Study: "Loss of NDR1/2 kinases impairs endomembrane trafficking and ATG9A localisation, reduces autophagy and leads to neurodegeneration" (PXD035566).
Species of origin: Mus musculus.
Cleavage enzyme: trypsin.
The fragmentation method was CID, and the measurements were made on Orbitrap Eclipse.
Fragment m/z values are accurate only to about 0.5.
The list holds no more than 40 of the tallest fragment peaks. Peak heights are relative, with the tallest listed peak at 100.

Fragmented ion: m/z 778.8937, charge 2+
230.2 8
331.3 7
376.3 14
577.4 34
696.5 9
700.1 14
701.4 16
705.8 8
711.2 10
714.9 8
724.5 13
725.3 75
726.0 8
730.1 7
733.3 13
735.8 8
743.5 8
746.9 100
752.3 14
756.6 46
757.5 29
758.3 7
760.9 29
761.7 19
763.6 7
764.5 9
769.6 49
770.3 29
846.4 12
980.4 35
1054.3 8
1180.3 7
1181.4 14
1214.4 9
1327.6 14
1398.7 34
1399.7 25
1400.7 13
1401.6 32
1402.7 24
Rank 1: (tmt)-LC(cam)C(cam)TTDSNK(tmt) - high
Mods: a TMT 6/10/11-plex tag on the N-terminus, carbamidomethylation on C2, carbamidomethylation on C3 and a TMT 6/10/11-plex tag on K9
Calculated mass: 1555.7740 Da
Error: -0.7 ppm
Protein: High affinity cAMP-specific and IBMX-insensitive 3',5'-cyclic phosphodiesterase 8B (Pde8b, E9Q4S1)
Taxon: Mus musculus
Precursor neutral mass: 1555.773 Da
Identified fragments: 376.3 -> y1, 577.4 -> y3, 764.5 -> b4, 769.6 -> parent-H2O^2, 980.4 -> b6, 1054.3 -> y7, 1181.4 -> b8, 1214.4 -> y8